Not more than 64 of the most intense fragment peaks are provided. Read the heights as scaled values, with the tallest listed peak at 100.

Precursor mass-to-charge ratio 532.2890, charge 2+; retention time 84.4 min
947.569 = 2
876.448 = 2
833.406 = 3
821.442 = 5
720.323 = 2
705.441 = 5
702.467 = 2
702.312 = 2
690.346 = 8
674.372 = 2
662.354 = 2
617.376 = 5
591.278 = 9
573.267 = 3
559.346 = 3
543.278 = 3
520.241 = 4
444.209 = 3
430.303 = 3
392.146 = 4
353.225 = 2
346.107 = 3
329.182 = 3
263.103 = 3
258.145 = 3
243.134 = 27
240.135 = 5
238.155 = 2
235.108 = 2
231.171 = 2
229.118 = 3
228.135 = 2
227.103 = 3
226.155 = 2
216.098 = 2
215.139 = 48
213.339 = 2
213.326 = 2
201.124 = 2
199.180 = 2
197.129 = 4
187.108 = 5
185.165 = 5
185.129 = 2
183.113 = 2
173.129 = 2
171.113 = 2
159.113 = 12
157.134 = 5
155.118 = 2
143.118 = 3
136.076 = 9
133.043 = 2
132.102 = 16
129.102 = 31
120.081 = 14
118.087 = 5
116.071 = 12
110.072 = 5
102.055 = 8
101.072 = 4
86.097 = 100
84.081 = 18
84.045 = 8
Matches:
- LEFDEKAVL (almost certain)
Formula: C49H78N10O16; Precursor error: +3.5 ppm; Matched intensity: 62%; Bonds covered: 6 of 8; Protein match: Leucine--tRNA ligase, cytoplasmic (LARS1, Q9P2J5); Residues: 1012-1020; Organism: Homo sapiens; Neutral mass: 1062.563 Da; Order taken from the database: L1-E2, K6-A7
Fragment matches: imm(L/I) 86.097, a(2) 215.139, b(2) 243.134, imm(K-17) 84.081, y(1) 132.102, imm(F) 120.081, imm(E) 102.055, imm(E-18) 84.045, EK-18 internal 240.135, y(7) 821.442, EFD internal 392.146, FDEK internal 520.241, EK internal 258.145, b(7) 833.406, AV-28 internal 143.118, y(4) 430.303, FD internal 263.103, DEKA internal 444.209, y(5) 559.346, EKA internal 329.182, y(6) 674.372, AV internal 171.113, FD-28 internal 235.108, y(2) 231.171

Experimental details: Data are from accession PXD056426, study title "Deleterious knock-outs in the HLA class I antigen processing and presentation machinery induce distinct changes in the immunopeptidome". Sample species: Homo sapiens. Recorded for this sample: strain: HAP1; material: cultured cells; extract: HLA class I immunopeptides (W6/32 immunoprecipitation). Digestion: none; peptides measured without protease treatment. Spectra were recorded on Q Exactive HF using HCD fragmentation.